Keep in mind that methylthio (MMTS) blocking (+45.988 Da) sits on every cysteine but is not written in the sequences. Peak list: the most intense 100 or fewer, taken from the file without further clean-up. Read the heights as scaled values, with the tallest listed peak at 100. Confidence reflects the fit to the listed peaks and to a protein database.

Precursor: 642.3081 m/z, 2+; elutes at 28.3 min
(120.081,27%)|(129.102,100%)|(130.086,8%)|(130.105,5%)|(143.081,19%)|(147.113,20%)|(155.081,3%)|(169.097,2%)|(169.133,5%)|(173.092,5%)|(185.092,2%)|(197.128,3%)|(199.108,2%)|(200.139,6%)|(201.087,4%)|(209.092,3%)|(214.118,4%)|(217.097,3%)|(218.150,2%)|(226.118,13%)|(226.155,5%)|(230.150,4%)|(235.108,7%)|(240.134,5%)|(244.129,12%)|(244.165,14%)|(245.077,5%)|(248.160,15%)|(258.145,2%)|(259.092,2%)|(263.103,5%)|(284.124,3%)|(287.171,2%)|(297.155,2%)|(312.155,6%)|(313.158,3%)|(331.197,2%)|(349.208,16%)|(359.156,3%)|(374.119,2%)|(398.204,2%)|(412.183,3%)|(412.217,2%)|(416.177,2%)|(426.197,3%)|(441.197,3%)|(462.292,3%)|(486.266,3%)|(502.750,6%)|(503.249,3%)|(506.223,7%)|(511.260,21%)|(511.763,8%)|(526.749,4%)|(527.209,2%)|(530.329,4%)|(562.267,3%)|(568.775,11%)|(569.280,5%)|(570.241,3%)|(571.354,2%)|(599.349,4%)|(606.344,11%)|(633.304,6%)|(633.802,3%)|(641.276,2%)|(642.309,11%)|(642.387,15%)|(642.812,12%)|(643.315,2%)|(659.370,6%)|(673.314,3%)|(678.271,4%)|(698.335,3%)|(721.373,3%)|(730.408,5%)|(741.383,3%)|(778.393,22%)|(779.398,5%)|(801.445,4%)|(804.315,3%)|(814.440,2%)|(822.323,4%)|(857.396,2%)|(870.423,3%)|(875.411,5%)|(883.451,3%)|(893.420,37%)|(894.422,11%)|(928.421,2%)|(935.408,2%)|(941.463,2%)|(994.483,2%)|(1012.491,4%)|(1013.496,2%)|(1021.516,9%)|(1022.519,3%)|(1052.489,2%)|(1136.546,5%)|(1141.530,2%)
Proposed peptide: FDKDGDGSITTK
Match probability: 99%
Lower-ranked matches: none in contention
Precursor error: -1.9 ppm | Intensity explained: 67% | Backbone bonds with an ion: 10 of 11 | Organism: Marchantia polymorpha | Measured neutral mass: 1282.602 Da | Cleavage: one end was not made by the enzyme
Fragment annotation: 120.08 immonium F, 129.10 y_1-H2O, 130.09 y_1-NH3, 130.11 y_1-H2O isotope, 147.11 y_1, 230.15 y_2-H2O, 235.11 a_2, 240.13 internal GSI-H2O, 244.13 internal DK, 248.16 y_2, 258.15 internal GSI, 263.10 b_2, 331.20 y_3-H2O, 349.21 y_3, 359.16 internal DKD, 416.18 internal DKDG, 462.29 y_4, 502.75 y_10-NH3++, 503.25 y_10-NH3++ isotope, 506.22 b_4, 511.26 y_10++, 511.76 y_10++ isotope, 568.78 y_11++, 569.28 y_11++ isotope, 606.34 y_6, 633.30 prec-H2O++, 633.80 prec-H2O++ isotope, 642.31 prec++, 642.81 prec++ isotope, 643.32 prec++ 2nd isotope, 678.27 b_6, 721.37 y_7, 778.39 y_8, 779.40 y_8 isotope, 804.32 b_8-H2O, 822.32 b_8, 875.41 y_9-H2O, 893.42 y_9, 894.42 y_9 isotope, 935.41 b_9, 1021.52 y_10, 1022.52 y_10 isotope, 1136.55 y_11

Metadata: Taxon: Marchantia polymorpha. Proteolytic enzyme: trypsin. Instrument = Orbitrap Exploris 480; fragmentation = HCD.